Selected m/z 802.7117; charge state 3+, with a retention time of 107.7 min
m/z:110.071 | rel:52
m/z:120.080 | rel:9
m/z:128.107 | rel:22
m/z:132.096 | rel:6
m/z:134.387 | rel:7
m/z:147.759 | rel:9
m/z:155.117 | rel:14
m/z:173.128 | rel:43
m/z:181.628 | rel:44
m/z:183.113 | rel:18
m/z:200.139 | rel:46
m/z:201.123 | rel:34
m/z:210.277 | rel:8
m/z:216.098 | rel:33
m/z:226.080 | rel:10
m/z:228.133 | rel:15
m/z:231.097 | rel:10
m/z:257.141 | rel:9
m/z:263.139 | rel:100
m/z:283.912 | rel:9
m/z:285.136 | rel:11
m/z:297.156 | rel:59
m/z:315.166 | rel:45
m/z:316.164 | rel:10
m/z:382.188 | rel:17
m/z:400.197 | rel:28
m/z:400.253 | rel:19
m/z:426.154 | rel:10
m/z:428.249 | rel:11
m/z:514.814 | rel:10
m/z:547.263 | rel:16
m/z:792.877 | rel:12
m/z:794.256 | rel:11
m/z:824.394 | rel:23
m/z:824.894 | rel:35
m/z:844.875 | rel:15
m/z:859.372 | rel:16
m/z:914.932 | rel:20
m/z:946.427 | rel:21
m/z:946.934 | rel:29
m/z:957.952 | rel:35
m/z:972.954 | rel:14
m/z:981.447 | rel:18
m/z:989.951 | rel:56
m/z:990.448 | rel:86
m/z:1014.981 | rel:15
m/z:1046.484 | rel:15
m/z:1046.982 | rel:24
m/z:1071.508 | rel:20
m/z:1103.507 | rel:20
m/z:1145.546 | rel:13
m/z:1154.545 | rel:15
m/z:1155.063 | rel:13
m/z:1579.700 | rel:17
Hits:
1. VTNLSEDTREPDLM(ox)ELFHPF - fairly high
Modifications: oxidation on M14
Formula: C106H160N26O36S
Monoisotopic mass: 2405.1209 Da
Error: -3.2 ppm
Explained intensity: 71%
Precursor neutral mass: 2405.113 Da
Specificity: one end was not made by the enzyme
Labelled peaks: y2 (263.14); y3 (400.20); y4 (547.26); y13^2 (824.39); y15^2 (946.43); y16^2 (989.95); y17^2 (1046.48); y18^2 (1103.51); b2 (201.12); b3 (315.17); b4 (428.25); b10 (1145.55); y3-H2O (382.19); y18-CH4SO^2 (1071.51); b2-H2O (183.11); b3-H2O (297.16); a2 (173.13); a4 (400.25); int(NL-CO) (200.14); int(TN) (216.10); int(NL) (228.13); int(FH-CO) (257.14); int(FH) (285.14); immonium H (110.07); immonium F (120.08); y13^2 13C (824.89); y15^2 13C (946.93); y16^2 13C (990.45); y17^2 13C (1046.98)

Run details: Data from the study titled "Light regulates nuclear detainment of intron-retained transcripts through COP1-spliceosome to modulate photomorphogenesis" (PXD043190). Derived from Arabidopsis thaliana. Sample conditions: genotype: DCS2 overexpression (YFP tag); treatment: immunoprecipitation bait DCS2 (YFP tag). The protein sample was treated with trypsin for digestion. Fragment spectra were generated by HCD and measured on Orbitrap Fusion.